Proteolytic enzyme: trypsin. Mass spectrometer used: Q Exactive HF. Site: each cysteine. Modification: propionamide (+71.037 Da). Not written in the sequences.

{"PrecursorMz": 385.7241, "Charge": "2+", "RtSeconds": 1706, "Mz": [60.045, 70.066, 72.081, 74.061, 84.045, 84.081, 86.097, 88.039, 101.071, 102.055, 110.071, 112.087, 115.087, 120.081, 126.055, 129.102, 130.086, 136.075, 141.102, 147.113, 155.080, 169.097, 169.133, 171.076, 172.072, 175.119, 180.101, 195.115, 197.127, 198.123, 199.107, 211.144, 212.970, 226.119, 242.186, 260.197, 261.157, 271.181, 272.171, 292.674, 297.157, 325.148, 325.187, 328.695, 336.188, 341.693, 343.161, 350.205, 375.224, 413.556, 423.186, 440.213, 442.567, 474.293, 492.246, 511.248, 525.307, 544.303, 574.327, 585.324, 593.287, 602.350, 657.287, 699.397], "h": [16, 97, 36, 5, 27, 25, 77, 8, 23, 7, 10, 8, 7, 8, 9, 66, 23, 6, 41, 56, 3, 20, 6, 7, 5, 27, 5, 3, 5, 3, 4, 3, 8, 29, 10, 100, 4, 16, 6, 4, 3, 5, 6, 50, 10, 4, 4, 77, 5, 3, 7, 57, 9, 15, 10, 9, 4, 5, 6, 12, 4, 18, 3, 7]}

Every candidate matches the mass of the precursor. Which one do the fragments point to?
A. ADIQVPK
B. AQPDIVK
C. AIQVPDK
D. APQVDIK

APQVDIK, listed as D.

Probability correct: 0.99
Matched peaks: 260.20 y2 | 70.07 Imm-P | 86.10 Imm-L/I | 350.21 y6^2 | 129.10 y1-H2O | 440.21 int(PQVD) | 147.11 y1 | 141.10 a2 | 72.08 Imm-V | 226.12 int(PQ) | 84.05 Imm-Q-NH3 | 84.08 Imm-K-NH3 | 101.07 Imm-Q | 130.09 y1-NH3 | 169.10 b2 | 602.35 y5 | 474.29 y4 | 585.32 y5-NH3 | 242.19 y2-H2O | 511.25 b5 | 88.04 Imm-D | 699.40 y6 | 325.19 int(PQV) | 375.22 y3 | 343.16 int(QVD) | 341.69 y6-NH3^2 | 292.67 y5-H2O^2 | 198.12 int(PQ-CO) | 297.16 b3